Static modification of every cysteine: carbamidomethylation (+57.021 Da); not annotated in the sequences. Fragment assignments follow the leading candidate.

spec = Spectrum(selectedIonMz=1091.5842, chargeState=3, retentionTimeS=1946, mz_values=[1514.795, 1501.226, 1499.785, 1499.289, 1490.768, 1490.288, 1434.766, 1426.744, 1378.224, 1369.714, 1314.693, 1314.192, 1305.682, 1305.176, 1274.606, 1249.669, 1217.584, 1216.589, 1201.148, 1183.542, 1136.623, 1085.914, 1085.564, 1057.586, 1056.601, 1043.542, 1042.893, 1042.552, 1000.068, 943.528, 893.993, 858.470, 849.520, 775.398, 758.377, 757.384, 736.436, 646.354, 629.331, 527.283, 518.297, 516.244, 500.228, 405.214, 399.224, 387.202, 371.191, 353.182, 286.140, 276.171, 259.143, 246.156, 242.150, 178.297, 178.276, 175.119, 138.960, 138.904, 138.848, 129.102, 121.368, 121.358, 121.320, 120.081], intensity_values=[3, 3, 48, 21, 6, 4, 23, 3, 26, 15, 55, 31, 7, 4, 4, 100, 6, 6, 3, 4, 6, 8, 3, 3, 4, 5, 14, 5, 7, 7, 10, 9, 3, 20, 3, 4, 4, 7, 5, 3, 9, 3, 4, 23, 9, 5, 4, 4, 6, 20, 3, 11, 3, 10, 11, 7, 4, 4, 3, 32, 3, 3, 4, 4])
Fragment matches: 175.12 -> y1 +R; 246.16 -> y2 +A; 858.47 -> y14^2; 893.99 -> y15^2 +A; 943.53 -> y16^2 +V; 1000.07 -> y17^2 +I; 1136.62 -> y19^2 +CI; 1201.15 -> y20^2 +E; 1249.67 -> y21^2 +P; 1314.19 -> y22^2 +E; 1378.22 -> y23^2 +Q; 1434.77 -> y24^2 +L; 1499.29 -> y25^2 +E; 1042.55 -> y26^3 +K; 276.17 -> b2 +FK; 405.21 -> b3 +E; 518.30 -> b4 +L; 646.35 -> b5 +Q; 775.40 -> b6 +E; 1274.61 -> b10; 1305.68 -> y22-NH3^2; 1369.71 -> y23-NH3^2; 1490.29 -> y25-H2O^2; 1490.77 -> y25-NH3^2; 259.14 -> b2-NH3; 387.20 -> b3-H2O; 629.33 -> b5-NH3; 757.38 -> b6-H2O; 758.38 -> b6-NH3; 1085.91 -> p-NH3^3; 242.15 -> LQ internal; 353.18 -> ELQ-H2O internal; 371.19 -> ELQ internal; 516.24 -> ECII internal; 120.08 -> imm(F); 1042.89 -> y26^3 iso1; 1314.69 -> y22^2 iso1; 1499.79 -> y25^2 iso1
Assignment: FKELQEPECIIVAPTRELINQIYLEAR
Conf.: confident
Chemical formula: C147H238N38O44S; Explained intensity: 79%; Cleavages seen: 14 of 26; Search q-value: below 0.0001; Organism: Mus musculus; Observed mass: 3271.731 Da

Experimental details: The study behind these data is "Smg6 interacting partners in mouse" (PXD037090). The analysed material came from Mus musculus. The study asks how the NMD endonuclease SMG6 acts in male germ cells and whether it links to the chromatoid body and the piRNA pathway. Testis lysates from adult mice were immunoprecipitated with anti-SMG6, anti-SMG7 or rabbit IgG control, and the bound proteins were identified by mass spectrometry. enzyme=trypsin. Fragment spectra were generated by HCD and measured on LTQ Orbitrap Elite.